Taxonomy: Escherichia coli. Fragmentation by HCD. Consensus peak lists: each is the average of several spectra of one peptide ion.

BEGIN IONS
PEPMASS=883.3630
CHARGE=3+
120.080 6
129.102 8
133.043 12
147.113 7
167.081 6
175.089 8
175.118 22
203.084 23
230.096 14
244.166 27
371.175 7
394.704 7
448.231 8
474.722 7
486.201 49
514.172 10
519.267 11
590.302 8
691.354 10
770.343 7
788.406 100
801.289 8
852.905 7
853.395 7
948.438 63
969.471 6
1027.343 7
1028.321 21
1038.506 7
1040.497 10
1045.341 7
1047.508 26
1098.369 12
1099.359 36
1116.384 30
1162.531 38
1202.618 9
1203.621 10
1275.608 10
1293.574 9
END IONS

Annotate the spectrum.
y(1) +R = 175.118 | y(3) +SW = 448.231 | y(4) +A = 519.267 | y(5) +A = 590.302 | y(6) +T = 691.354 | y(7) +P = 788.406 | y(7)^2 = 394.704 | y(8) +C[Carbamidomethyl] = 948.438 | y(8)^2 = 474.722 | y(9) +V = 1047.508 | y(10) +D = 1162.531 | y(11) +I = 1275.608 | b(6) = 801.289 | b(8) +ED = 1045.341 | b(9) +A = 1116.384 | b(8)-18 = 1027.343 | b(8)-17 = 1028.321 | b(8)-18^2 = 514.172 | b(9)-18 = 1098.369 | b(9)-17 = 1099.359 | PC[Carbamidomethyl]I internal = 371.175 | PC[Carbamidomethyl]ID internal = 486.201 | imm(C(cam)) = 133.043

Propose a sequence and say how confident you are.
QSC[Carbamidomethyl]QHC[Carbamidomethyl]EDAPC[Carbamidomethyl]IDVC[Carbamidomethyl]PTAASWR, 0.99